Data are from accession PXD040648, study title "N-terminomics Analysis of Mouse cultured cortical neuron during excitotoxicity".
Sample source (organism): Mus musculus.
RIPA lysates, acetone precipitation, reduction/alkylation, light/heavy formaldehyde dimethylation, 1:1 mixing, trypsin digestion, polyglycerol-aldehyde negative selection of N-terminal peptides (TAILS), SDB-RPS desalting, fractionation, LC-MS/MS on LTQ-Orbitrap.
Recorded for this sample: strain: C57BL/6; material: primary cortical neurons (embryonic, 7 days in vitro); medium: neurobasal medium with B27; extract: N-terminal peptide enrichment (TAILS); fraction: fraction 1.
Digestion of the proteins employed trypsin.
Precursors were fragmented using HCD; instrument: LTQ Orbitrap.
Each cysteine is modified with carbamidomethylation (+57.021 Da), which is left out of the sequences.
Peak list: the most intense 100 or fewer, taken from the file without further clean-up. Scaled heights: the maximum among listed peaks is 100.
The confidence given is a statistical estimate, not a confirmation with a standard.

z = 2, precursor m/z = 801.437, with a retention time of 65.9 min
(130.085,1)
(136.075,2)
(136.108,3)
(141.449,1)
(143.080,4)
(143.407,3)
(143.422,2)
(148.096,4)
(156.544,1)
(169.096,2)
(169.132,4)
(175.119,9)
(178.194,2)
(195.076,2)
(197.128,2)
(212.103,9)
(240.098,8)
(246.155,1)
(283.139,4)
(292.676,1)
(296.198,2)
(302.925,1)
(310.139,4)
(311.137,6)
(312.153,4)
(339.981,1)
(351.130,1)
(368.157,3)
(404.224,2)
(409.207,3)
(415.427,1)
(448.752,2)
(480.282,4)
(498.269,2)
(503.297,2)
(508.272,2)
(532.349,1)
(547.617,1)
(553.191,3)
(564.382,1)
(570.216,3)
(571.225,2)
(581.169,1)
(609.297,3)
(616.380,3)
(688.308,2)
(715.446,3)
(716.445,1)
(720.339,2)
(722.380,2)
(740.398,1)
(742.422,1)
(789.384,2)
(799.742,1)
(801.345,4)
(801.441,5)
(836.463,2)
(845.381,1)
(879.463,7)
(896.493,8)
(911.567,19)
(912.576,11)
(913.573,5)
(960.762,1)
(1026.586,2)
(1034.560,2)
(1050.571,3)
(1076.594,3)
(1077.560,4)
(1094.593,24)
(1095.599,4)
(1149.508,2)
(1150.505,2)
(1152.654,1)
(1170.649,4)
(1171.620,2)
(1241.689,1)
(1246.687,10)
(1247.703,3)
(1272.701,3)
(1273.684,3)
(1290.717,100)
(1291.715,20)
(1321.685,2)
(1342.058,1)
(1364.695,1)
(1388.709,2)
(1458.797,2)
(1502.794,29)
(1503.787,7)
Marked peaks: 175.12 (y1 +R), 742.42 (y7), 896.49 (y9 +PG), 448.75 (y9++), 1094.59 (y11 +PT), 1290.72 (y13 +PV), 1502.79 (y15 +PD), 197.13 (b2 +[+28.0313]-AP), 312.15 (b3 +D), 409.21 (b4 +P), 508.27 (b5 +V), 879.46 (y9-NH3), 1076.59 (y11-H2O), 1077.56 (y11-NH3), 1272.70 (y13-H2O), 1273.68 (y13-NH3), 1388.71 (y14-NH3), 169.13 (a2), 480.28 (a5), 169.10 (int PA), 310.14 (int PDP), 1095.60 (y11 isotope), 1291.72 (y13 isotope), 1503.79 (y15 isotope)
Putative peptide: [+28.0313]-APDPVPTPGPASAQLR
Confidence: high
Chemical formula: C71H116N20O22
Calculated mass: 1600.8573 Da
Share of listed intensity explained: 57%
Bond coverage: 8 of 15
From protein: Acyl-CoA (8-3)-desaturase (Fads1, Q920L1)
Residues: 2-17
Organism: Mus musculus
Order not fixed by the main ion series: P6-T7, P8-G9, P10-L15